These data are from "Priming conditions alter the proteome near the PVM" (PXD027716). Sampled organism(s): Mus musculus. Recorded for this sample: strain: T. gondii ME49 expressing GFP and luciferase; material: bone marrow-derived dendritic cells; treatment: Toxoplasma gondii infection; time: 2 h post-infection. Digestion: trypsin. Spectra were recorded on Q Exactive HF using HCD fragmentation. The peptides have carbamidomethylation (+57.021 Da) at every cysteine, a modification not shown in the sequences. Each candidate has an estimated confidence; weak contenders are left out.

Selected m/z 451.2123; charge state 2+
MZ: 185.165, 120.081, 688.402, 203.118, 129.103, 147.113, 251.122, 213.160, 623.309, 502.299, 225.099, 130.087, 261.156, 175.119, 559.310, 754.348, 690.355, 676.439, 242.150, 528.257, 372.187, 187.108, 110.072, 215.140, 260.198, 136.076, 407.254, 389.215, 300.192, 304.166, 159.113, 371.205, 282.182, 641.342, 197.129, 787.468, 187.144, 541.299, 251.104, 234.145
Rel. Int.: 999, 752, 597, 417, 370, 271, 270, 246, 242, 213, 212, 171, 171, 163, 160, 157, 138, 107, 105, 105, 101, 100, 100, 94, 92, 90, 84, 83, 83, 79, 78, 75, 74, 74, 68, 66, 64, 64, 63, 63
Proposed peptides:
#1 FMEM[Oxidation]LSK - high, 99%
Mods: oxidation on M4 | Formula: C39H64N8O12S2 | Mass error: +1.7 ppm | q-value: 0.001 | Source protein: AP-1 complex subunit beta-1 (Ap1b1, O35643) | Location: 266-272 | Organism: Mus musculus
Fragment assignments:
147.11  y1
234.15  y2
623.31  y5
754.35  y6
129.10  y1-H2O
130.09  y1-NH3
559.31  y5-CH4SO
251.12  a2
120.08  immonium F